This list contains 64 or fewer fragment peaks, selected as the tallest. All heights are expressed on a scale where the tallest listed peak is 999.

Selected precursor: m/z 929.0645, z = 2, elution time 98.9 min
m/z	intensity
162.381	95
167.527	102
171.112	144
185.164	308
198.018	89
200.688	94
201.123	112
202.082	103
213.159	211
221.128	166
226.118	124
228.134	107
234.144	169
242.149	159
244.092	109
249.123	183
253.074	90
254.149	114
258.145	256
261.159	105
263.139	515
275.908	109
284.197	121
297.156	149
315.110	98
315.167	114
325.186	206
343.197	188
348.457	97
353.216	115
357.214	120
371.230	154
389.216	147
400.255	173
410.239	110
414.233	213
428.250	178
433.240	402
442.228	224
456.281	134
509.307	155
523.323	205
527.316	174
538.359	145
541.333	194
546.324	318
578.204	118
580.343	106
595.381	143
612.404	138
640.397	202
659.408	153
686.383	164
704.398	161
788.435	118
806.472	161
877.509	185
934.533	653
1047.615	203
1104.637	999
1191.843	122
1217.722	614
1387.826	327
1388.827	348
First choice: LVSGLGLLGIGAFLLAQSK
Probability correct: 99%
Alternatives: none close
Mods: none
Elemental formula: C87H149N21O23
Calculated monoisotopic mass: 1856.1135 Da
Bonds covered: 14 of 18
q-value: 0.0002
From protein: GEO09656p1 (Dmel\CG31360, Q8MZ28)
Measured neutral mass: 1856.114 Da
Residues whose order the peaks leave open: L1-V2, S3-G4, A16-Q17, S18-K19
Ion assignments: [(1104.637, "y(11)"), (934.533, "y(9)"), (1217.722, "y(12)"), (433.240, "y(4)"), (1388.827, "y(14) 13C"), (1387.826, "y(14)"), (546.324, "y(5)"), (185.164, "a(2)"), (258.145, "int. SGL"), (213.159, "b(2)"), (1047.615, "y(10)"), (640.397, "b(7)"), (877.509, "y(8)"), (527.316, "b(6)"), (234.144, "y(2)"), (806.472, "y(7)"), (242.149, "int. IGA"), (509.307, "b(6)-H2O"), (659.408, "y(6)"), (389.216, "int. IGAF"), (171.112, "int. GL"), (612.404, "a(7)"), (284.197, "int. LGL"), (357.214, "b(4)"), (315.167, "int. SGLG"), (228.134, "int. GLG"), (261.159, "int. FL")]

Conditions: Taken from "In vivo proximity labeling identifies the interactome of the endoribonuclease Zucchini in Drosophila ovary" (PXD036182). In terms of species, the sample is from Drosophila melanogaster. TurboID proximity labeling in Drosophila ovaries was used to map the proximal proteome of the piRNA biogenesis endoribonuclease Zucchini (Zuc). Biotinylated peptides from ovaries expressing Zuc-TurboID were compared with a control TurboID construct, here a nuclear export signal (NES) TurboID. Sample conditions: material: ovary; extract: streptavidin-enriched biotinylated peptides. Peptides were generated by digestion with trypsin. How were the spectra acquired? On Orbitrap Eclipse, using HCD.